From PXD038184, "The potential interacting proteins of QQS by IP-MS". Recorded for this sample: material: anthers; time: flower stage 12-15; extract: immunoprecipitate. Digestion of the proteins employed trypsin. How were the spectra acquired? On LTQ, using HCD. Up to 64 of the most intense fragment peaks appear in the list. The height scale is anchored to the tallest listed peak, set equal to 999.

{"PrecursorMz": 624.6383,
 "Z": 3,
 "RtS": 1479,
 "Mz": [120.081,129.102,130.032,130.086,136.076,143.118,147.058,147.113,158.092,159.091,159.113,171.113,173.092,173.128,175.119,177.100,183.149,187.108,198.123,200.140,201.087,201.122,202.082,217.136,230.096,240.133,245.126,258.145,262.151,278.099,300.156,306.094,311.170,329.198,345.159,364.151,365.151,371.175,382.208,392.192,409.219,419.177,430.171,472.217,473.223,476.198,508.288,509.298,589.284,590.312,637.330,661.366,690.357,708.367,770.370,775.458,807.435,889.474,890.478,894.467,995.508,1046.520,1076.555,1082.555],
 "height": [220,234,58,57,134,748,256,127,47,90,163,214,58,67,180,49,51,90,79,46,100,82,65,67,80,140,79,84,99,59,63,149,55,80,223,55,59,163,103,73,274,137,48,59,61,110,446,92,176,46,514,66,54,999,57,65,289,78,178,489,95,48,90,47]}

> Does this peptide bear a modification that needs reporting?
Yes. Modification entry: propionamide on C3.

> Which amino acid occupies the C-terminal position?
R (arginine).

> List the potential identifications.
AVC(pam)MISNSTSVAEVFSR, 0.90

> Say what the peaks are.
175.119 y1 +R; 262.151 y2 +S; 409.219 y3 +F; 508.288 y4 +V; 637.330 y5 +E; 708.367 y6 +A; 807.435 y7 +V; 894.467 y8 +S; 995.508 y9 +T; 1082.555 y10 +S; 171.113 b2 +AV; 345.159 b3 +C(pam); 476.198 b4 +M; 589.284 b5 +I; 158.092 y1-NH3; 245.126 y2-NH3; 392.192 y3-NH3; 690.357 y6-H2O; 143.118 a2; 159.113 int. SV-CO; 173.092 int. AE-CO; 173.128 int. IS-CO; 187.108 int. SV; 201.087 int. AE; 201.122 int. IS; 202.082 int. SN; 240.133 int. SVA-H2O; 258.145 int. SVA; 278.099 int. C(pam)M-CO; 300.156 int. VAE; 306.094 int. C(pam)M; 419.177 int. C(pam)MI; 120.081 imm. F

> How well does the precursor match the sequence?
theoretical_mz=624.6378; error=+0.7 ppm.

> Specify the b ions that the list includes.
b2, b3, b4 and b5.

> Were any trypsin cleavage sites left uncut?
There are none.

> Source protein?
Tubulin alpha-2 chain (TUBA2, B9DGT7), residues 374 to 390; it is shared, with other genes numbering 3.